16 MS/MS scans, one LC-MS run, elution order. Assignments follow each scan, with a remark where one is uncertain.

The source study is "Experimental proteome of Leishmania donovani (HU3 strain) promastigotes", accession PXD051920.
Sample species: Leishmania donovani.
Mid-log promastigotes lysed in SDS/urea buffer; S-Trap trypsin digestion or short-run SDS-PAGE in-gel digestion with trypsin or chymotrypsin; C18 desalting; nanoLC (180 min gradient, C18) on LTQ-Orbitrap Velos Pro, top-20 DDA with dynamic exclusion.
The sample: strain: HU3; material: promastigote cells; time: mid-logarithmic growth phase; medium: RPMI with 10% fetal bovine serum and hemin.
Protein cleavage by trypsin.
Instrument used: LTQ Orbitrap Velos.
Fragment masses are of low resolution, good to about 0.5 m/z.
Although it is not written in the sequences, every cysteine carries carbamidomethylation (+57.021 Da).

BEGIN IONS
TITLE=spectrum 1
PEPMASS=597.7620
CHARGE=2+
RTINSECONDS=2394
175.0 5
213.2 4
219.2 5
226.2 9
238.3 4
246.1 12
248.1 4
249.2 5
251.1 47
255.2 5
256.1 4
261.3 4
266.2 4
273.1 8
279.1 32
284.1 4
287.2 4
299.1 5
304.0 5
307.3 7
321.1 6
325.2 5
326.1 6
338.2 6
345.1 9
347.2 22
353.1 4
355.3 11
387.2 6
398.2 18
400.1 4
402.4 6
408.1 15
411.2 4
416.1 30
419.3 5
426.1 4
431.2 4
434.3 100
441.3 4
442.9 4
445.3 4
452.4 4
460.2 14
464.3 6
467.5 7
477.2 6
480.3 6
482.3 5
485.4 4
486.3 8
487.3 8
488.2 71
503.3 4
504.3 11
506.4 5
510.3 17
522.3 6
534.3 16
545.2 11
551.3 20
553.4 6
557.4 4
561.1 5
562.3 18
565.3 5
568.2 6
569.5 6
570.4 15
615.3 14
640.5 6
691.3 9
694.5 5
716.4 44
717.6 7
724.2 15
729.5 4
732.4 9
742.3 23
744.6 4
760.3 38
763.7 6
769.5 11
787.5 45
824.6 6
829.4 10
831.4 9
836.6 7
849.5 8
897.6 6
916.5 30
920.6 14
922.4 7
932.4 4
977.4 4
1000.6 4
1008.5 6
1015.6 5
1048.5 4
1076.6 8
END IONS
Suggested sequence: DYEATEMAHK
How sure: 99%
Bond coverage: 7 of 9
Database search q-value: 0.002
Protein: Eukaryotic translation initiation factor eIF2A family protein (CGC20_37435, A0A3S7WUM3)
Order taken from the database: D1-Y2, A8-H9
Assignments: [(251.1, "a2"), (266.2, "y2-H2O"), (279.1, "b2"), (338.2, "y3-NH3"), (355.3, "y3"), (408.1, "b3"), (486.3, "y4"), (562.3, "b5-H2O"), (615.3, "y5"), (691.3, "b6-H2O"), (716.4, "y6"), (717.6, "y6+i"), (769.5, "y7-H2O"), (787.5, "y7"), (916.5, "y8"), (1048.5, "b9")]

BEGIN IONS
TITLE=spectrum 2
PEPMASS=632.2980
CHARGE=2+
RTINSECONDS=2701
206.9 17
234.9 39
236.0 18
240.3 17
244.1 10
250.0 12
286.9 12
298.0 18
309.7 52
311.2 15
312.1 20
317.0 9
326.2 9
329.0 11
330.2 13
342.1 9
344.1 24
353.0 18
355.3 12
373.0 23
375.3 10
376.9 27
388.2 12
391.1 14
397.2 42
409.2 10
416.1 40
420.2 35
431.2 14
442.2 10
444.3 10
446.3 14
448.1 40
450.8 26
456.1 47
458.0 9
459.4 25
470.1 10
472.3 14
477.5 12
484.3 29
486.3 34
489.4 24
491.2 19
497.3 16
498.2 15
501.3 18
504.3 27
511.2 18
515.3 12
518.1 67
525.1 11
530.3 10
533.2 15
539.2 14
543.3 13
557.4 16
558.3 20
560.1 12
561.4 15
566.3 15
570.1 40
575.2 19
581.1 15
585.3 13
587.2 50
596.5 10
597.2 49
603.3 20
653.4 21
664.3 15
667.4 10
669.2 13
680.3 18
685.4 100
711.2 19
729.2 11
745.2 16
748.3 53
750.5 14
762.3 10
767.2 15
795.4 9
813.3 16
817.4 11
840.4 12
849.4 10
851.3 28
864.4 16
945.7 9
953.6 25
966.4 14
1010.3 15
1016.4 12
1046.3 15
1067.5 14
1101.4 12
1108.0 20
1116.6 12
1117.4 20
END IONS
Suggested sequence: DFNAMQTHATK
How sure: 99%
Bond coverage: 7 of 10
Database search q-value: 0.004
Order taken from the database: D1-F2, Q6-T7, H8-A9
Assignments: [(234.9, "a2"), (376.9, "b3"), (420.2, "a4"), (444.3, "y8(2+)"), (448.1, "b4"), (456.1, "y4"), (501.3, "y9(2+)"), (685.4, "y6"), (1016.4, "b9"), (1117.4, "b10")]

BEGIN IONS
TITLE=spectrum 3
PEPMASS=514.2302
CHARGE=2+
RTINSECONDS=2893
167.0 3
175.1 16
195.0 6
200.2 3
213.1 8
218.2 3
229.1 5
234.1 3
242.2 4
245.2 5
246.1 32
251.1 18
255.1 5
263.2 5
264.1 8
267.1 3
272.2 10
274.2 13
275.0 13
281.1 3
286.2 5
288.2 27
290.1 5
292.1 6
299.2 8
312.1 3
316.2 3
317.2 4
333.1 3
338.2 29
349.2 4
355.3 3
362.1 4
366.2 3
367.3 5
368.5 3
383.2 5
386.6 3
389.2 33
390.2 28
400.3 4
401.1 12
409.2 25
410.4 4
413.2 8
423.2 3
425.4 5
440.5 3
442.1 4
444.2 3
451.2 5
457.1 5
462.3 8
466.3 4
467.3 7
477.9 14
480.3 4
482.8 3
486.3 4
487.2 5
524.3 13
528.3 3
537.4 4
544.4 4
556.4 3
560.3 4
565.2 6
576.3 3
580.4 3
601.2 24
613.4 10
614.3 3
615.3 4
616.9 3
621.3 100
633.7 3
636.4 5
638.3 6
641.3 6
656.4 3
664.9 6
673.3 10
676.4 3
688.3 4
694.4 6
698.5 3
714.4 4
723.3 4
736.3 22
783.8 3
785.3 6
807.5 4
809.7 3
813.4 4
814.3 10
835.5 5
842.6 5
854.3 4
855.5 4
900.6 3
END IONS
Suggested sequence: QYDPDAYR
How sure: 95%
Bond coverage: 6 of 7
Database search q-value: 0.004
Order taken from the database: Q1-Y2
Assignments: [(175.1, "y1"), (264.1, "a2"), (274.2, "b2-H2O"), (292.1, "b2"), (338.2, "y2"), (389.2, "b3-H2O"), (409.2, "y3"), (524.3, "y4"), (601.2, "b5-H2O"), (621.3, "y5"), (673.3, "b6-NH3"), (736.3, "y6")]

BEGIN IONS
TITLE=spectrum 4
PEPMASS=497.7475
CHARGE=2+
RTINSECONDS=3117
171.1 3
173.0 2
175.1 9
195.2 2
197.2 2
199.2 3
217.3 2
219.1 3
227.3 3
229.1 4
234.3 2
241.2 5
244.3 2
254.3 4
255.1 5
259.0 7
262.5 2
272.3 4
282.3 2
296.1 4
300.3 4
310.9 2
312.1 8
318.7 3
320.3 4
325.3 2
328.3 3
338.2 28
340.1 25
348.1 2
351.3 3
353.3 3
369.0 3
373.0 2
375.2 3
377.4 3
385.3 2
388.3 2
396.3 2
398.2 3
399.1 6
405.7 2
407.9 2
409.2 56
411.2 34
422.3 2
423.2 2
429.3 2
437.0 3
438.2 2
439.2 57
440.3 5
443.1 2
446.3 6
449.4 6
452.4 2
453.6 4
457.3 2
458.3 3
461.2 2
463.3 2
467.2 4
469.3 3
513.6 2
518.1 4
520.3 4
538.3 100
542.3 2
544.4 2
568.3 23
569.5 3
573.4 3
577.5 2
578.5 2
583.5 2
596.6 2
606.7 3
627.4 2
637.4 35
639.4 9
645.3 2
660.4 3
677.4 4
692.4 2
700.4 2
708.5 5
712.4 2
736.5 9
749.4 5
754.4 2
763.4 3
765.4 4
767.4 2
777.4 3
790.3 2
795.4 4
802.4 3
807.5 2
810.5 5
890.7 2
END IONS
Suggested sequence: EEVVEAYR
How sure: 95%
Bond coverage: 6 of 7
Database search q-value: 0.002
Order taken from the database: none
Assignments: [(175.1, "y1"), (241.2, "b2-H2O"), (338.2, "y2"), (340.1, "b3-H2O"), (409.2, "y3"), (439.2, "b4-H2O"), (440.3, "b4-H2O+i"), (520.3, "y4-H2O"), (538.3, "y4"), (568.3, "b5-H2O"), (569.5, "b5-H2O+i"), (637.4, "y5"), (639.4, "b6-H2O"), (736.5, "y6"), (802.4, "b7-H2O")]

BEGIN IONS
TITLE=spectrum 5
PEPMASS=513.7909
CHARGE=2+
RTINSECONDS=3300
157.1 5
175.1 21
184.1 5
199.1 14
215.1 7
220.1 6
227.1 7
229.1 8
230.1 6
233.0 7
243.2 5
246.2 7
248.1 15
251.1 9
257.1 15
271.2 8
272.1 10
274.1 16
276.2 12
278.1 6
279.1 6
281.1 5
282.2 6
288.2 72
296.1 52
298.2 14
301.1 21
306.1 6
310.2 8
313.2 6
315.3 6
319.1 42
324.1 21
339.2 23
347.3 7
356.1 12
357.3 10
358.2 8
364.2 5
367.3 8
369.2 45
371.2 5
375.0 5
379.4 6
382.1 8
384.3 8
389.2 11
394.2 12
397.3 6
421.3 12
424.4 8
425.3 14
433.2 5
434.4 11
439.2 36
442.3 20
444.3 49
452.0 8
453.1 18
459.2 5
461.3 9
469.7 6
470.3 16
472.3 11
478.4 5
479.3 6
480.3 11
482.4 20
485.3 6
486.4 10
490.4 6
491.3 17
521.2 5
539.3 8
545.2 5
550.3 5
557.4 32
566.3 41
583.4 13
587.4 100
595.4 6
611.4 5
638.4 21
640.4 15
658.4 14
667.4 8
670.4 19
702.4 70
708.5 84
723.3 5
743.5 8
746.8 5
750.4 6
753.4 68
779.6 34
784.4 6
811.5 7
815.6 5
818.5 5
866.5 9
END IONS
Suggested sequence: AHSSVEKLR
How sure: 45%
Runners-up: RMRPPVDR (confidence 10%)
Assignments for the leading candidate: [(157.1, "y1-H2O"), (175.1, "y1"), (271.2, "y2-NH3"), (278.1, "b3-H2O"), (288.2, "y2"), (296.1, "b3"), (482.4, "b5"), (818.5, "y7")]

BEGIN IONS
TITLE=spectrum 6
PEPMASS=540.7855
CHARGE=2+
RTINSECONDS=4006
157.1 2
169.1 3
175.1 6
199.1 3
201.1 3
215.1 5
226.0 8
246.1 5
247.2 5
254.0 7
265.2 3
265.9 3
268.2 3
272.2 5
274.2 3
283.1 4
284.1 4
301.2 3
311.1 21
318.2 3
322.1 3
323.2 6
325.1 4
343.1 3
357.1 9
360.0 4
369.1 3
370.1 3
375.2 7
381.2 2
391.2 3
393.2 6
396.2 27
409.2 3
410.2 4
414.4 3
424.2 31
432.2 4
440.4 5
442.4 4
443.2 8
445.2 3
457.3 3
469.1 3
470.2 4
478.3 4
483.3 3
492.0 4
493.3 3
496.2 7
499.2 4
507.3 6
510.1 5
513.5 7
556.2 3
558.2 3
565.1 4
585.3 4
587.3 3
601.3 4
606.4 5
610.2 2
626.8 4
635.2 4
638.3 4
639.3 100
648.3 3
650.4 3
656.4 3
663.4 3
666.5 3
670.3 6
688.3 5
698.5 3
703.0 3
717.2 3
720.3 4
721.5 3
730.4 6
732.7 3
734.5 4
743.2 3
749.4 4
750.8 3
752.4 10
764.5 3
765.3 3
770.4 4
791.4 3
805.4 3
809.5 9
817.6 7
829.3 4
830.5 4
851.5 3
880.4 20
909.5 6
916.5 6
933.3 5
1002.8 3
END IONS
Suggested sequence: EAAGLTYEVK
How sure: 90%
Bond coverage: 6 of 9
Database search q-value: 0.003
Order taken from the database: E1-A2, T6-Y7, V9-K10
Assignments: [(201.1, "b2"), (246.1, "y2"), (272.2, "b3"), (301.2, "a4"), (311.1, "b4-H2O"), (357.1, "y3-H2O"), (375.2, "y3"), (396.2, "y7-H2O(2+)"), (424.2, "b5-H2O"), (639.3, "y5"), (688.3, "b7-H2O"), (752.4, "y6"), (791.4, "y7-H2O"), (809.5, "y7"), (880.4, "y8")]

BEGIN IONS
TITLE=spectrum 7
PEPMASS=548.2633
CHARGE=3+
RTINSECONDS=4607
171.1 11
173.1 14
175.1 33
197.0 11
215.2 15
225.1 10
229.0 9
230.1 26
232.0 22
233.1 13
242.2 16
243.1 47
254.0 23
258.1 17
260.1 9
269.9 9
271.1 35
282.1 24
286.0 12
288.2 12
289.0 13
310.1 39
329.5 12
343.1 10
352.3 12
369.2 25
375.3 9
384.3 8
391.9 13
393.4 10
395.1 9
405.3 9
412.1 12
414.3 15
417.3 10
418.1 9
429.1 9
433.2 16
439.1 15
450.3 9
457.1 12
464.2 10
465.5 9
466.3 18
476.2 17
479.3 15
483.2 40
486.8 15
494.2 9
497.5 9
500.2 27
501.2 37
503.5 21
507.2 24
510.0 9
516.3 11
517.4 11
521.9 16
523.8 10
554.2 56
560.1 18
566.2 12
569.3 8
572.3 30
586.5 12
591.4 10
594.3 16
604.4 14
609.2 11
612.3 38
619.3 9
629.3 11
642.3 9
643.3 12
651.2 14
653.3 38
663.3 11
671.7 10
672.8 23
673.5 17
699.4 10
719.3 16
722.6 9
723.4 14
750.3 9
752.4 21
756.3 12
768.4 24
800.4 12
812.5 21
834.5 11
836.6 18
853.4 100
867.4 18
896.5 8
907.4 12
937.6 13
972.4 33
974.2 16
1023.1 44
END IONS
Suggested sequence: QAVSDAVCSLDQHGR
How sure: 99%
Bond coverage: 9 of 14
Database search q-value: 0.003
Order taken from the database: Q1-A2, S4-D5, S9-L10, D11-Q12, H13-G14
Assignments: [(175.1, "y1"), (282.1, "b3-NH3"), (369.2, "y3"), (479.3, "y4-H2O"), (483.2, "b5-H2O"), (486.8, "y8(2+)"), (501.2, "b5"), (516.3, "b10(2+)"), (554.2, "b6-H2O"), (572.3, "b6"), (594.3, "y5-H2O"), (612.3, "y5"), (653.3, "b7-H2O"), (672.8, "y12(2+)"), (722.6, "y13(2+)"), (812.5, "y7"), (972.4, "y8")]

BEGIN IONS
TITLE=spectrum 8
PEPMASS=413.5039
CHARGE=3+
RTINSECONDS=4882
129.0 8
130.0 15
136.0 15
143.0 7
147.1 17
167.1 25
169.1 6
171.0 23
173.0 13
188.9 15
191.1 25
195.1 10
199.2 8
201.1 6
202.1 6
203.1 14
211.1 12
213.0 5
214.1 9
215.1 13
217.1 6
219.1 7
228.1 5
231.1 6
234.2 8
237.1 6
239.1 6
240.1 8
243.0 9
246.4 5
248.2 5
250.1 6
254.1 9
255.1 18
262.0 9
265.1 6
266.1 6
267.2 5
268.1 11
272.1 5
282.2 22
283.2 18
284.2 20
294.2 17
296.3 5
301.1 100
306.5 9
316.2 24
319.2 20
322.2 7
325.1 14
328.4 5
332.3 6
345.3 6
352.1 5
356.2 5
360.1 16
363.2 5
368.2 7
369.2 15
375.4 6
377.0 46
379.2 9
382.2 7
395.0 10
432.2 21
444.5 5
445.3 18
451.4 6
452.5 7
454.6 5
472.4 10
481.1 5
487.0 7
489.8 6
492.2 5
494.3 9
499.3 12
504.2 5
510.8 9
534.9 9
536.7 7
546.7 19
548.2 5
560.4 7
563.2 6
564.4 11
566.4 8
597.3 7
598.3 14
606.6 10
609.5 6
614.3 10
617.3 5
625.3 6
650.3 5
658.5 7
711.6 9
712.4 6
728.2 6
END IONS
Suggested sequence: unassigned

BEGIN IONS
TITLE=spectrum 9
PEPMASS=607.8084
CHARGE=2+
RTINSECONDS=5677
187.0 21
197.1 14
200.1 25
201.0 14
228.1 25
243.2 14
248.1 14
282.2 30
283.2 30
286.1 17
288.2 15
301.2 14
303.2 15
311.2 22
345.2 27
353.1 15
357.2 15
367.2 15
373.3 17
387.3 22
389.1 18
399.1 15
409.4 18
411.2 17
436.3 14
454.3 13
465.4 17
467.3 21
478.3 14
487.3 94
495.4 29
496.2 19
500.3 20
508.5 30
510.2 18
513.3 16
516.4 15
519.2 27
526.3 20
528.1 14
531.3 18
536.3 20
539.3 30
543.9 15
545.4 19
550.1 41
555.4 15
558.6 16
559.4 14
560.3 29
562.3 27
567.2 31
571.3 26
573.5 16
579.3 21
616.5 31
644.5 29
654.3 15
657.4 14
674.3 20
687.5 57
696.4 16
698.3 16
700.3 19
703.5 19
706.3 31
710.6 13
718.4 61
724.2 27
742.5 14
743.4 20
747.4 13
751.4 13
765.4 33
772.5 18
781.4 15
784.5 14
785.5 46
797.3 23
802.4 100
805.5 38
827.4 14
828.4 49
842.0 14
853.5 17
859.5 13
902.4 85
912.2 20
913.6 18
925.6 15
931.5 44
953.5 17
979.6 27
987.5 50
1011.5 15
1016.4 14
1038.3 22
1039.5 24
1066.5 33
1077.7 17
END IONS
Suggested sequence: not identified

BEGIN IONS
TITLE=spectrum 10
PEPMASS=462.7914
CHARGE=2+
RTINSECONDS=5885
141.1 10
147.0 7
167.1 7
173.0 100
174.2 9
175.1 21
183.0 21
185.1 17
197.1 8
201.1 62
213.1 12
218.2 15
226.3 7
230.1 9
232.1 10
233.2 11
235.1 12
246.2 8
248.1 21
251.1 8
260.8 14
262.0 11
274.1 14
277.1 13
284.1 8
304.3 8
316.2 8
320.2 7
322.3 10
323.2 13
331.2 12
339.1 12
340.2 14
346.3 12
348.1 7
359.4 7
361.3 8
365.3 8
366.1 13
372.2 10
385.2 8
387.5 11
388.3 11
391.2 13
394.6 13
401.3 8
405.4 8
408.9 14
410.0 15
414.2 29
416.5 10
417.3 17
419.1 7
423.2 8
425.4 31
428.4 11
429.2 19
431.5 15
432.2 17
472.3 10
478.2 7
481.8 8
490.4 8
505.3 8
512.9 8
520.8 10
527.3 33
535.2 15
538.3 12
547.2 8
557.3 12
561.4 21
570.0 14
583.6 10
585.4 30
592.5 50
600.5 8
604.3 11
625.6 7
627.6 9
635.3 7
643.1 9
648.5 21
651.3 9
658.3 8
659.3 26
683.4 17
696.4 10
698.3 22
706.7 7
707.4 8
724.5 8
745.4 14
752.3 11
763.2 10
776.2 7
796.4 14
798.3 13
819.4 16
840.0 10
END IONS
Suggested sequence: no reliable match

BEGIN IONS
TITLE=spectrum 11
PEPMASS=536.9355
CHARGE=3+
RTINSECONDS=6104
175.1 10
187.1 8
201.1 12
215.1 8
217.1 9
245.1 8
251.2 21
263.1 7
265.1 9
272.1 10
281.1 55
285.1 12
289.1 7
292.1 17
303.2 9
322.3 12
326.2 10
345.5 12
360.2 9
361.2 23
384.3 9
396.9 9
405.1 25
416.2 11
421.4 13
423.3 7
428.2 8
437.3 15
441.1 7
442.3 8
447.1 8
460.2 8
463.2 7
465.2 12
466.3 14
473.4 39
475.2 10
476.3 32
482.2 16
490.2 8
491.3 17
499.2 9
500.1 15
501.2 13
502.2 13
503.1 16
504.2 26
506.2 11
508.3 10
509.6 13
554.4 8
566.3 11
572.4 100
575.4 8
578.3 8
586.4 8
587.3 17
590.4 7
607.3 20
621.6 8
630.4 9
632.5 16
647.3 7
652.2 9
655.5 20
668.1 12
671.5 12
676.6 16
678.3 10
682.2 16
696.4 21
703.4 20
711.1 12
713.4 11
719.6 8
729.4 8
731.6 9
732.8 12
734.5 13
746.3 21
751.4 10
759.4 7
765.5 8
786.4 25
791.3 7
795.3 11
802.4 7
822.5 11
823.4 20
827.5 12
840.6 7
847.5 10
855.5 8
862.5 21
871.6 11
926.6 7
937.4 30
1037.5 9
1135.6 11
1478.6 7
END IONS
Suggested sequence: not identified

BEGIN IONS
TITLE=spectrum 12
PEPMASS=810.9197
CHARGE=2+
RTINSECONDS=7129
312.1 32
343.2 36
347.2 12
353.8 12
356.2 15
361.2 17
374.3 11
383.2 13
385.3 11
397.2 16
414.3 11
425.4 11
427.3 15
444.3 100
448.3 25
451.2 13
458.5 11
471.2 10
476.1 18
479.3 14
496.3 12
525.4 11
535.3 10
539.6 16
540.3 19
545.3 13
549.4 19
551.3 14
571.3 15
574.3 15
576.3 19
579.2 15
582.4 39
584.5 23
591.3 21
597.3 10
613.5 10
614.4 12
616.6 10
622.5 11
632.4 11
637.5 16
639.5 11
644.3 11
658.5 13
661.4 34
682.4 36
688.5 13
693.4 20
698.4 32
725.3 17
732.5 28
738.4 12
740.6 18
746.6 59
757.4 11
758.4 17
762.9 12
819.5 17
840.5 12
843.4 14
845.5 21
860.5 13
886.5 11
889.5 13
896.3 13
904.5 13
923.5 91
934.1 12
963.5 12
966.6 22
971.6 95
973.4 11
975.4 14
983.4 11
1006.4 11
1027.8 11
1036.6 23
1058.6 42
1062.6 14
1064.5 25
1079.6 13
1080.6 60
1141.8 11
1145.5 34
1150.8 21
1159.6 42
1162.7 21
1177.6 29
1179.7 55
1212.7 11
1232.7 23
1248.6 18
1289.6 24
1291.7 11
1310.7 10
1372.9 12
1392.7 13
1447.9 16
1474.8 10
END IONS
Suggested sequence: ALFGSSSPTDTLPEAK
How sure: 98%
Bond coverage: 10 of 15
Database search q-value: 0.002
Order taken from the database: A1-F3, P8-D10, E14-A15
Assignments: [(347.2, "y3"), (361.2, "a4"), (427.3, "y4-NH3"), (444.3, "y4"), (448.3, "a5"), (535.3, "a6"), (545.3, "b6-H2O"), (632.4, "b7-H2O"), (658.5, "y6"), (963.5, "b10"), (971.6, "y9"), (1058.6, "y10"), (1064.5, "b11"), (1145.5, "y11"), (1159.6, "b12-H2O"), (1177.6, "b12"), (1232.7, "y12"), (1289.6, "y13"), (1474.8, "b15")]

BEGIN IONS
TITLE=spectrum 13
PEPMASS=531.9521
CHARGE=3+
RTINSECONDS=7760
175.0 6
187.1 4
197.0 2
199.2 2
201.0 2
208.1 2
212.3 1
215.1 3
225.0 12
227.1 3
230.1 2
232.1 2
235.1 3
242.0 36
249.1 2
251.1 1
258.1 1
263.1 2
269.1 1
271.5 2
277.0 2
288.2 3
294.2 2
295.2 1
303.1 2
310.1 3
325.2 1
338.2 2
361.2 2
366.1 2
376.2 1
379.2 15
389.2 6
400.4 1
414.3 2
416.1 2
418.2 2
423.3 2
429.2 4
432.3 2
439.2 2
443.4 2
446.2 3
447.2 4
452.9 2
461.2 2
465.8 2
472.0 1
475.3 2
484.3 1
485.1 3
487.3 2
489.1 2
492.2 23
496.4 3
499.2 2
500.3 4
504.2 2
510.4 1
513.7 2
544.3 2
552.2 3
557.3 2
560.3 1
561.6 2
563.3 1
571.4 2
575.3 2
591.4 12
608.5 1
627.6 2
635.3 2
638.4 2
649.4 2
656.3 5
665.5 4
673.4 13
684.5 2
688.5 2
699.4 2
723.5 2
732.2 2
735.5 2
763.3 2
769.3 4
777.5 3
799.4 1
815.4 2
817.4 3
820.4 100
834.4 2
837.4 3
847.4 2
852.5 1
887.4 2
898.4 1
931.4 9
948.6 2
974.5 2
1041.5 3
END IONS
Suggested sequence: GCTKPATTWVLFGR
How sure: 90%
Bond coverage: 8 of 13
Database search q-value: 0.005
Order taken from the database: G1-T3, P5-T8
Assignments: [(175.0, "y1"), (232.1, "y2"), (379.2, "y3"), (429.2, "b4-H2O"), (447.2, "b4"), (475.3, "y4-NH3"), (492.2, "y4"), (591.4, "y5"), (638.4, "y11(2+)"), (777.5, "y6"), (817.4, "b8")]

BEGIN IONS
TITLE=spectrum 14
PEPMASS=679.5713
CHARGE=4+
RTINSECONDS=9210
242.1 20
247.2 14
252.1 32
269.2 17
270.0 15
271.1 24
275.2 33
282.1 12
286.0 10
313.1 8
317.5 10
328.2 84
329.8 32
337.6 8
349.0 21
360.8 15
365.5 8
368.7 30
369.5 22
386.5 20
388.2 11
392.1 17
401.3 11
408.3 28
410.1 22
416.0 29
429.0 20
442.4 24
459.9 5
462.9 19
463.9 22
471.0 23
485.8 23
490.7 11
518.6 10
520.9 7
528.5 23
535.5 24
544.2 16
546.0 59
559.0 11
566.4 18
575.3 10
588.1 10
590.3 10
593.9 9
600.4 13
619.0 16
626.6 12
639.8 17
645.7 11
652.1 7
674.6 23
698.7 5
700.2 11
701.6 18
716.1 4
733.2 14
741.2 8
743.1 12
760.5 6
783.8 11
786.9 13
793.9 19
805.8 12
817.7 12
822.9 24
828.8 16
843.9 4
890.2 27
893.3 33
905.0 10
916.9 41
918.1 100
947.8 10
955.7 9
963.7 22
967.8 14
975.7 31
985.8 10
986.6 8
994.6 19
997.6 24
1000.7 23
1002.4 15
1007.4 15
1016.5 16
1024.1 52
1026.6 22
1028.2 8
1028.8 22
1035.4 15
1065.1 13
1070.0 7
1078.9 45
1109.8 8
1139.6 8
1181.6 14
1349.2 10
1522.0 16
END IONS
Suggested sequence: unassigned

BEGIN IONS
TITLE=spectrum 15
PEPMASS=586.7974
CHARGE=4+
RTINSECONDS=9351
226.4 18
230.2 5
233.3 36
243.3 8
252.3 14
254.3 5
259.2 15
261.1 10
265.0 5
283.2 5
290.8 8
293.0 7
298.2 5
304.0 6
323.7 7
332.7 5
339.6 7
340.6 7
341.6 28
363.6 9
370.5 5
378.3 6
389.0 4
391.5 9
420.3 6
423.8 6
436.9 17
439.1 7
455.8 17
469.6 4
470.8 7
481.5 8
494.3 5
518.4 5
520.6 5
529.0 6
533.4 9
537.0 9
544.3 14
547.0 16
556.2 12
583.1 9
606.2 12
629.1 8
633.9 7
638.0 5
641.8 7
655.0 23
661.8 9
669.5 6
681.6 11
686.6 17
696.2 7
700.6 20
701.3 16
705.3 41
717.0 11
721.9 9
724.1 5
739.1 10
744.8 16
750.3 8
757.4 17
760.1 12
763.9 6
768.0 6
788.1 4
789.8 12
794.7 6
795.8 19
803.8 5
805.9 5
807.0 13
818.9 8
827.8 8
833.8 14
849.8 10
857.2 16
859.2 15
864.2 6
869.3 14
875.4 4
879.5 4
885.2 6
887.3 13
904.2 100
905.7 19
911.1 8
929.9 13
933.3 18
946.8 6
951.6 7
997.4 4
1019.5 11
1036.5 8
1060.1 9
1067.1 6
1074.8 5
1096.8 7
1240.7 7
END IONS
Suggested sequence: unknown

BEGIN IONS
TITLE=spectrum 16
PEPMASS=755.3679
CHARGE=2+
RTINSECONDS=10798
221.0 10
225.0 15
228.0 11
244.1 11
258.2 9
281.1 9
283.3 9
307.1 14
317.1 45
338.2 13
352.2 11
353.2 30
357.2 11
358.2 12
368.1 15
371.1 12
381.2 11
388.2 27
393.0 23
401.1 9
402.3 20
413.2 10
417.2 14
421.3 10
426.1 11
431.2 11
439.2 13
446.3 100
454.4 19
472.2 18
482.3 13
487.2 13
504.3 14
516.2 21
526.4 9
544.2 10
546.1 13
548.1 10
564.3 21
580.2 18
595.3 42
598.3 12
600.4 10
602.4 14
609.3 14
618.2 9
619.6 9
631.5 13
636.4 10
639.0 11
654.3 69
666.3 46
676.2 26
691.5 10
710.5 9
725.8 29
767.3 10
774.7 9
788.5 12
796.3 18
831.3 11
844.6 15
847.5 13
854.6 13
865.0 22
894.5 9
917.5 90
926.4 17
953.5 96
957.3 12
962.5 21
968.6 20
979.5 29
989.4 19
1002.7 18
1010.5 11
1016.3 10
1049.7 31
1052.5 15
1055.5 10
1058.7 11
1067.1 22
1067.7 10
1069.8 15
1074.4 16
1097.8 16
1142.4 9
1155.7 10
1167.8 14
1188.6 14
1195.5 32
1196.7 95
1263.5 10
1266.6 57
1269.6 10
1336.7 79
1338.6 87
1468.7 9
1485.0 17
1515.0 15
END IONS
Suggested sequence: unidentified